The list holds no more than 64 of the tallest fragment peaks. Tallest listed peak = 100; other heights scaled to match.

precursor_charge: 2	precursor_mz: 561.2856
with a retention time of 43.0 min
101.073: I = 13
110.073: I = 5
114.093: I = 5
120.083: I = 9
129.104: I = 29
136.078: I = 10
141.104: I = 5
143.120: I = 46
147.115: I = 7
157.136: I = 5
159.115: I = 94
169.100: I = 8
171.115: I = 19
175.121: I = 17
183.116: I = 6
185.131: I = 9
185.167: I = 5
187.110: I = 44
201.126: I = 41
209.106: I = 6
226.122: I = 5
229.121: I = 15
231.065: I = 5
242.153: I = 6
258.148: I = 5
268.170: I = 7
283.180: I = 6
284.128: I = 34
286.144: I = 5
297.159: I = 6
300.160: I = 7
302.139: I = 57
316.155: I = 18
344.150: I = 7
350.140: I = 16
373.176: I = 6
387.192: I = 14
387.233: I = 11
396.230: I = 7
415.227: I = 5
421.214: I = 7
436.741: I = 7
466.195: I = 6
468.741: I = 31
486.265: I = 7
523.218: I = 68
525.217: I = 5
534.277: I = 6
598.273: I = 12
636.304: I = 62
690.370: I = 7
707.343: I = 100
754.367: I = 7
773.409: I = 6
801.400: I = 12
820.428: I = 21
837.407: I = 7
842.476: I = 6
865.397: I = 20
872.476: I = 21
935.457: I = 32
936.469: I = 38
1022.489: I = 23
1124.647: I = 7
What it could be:
1) VSDIALGC[Carbamidomethyl]MR, probability 99%
Molecular formula: C45H80N14O15S2; Bond coverage: 8 of 9; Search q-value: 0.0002; Precursor neutral mass: 1120.557 Da
Marked peaks:
707.34	y6
159.12	a2
523.22	y4
636.30	y5
302.14	b3
143.12	int. LG-CO
187.11	b2
201.13	int. DI-CO
936.47	y8 iso1
284.13	b3-H2O
935.46	y8
1022.49	y9
820.43	y7
171.12	int. LG
316.16	int. SDI
175.12	y1
229.12	int. DI
387.19	int. SDIA
185.13	int. IA
169.10	b2-H2O
486.27	b5
300.16	int. DIA
242.15	int. ALG
466.20	y3
415.23	b4
157.14	int. IA-CO

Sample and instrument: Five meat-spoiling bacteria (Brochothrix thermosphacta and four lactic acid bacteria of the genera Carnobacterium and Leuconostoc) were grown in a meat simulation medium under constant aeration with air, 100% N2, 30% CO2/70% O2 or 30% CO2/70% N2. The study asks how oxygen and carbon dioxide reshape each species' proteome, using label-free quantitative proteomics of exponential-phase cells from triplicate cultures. Sample details: material: bacterial cells; medium: meat simulation medium; time: exponential growth phase. The proteins had been digested by trypsin. Instrument: Q Exactive HF-X, HCD.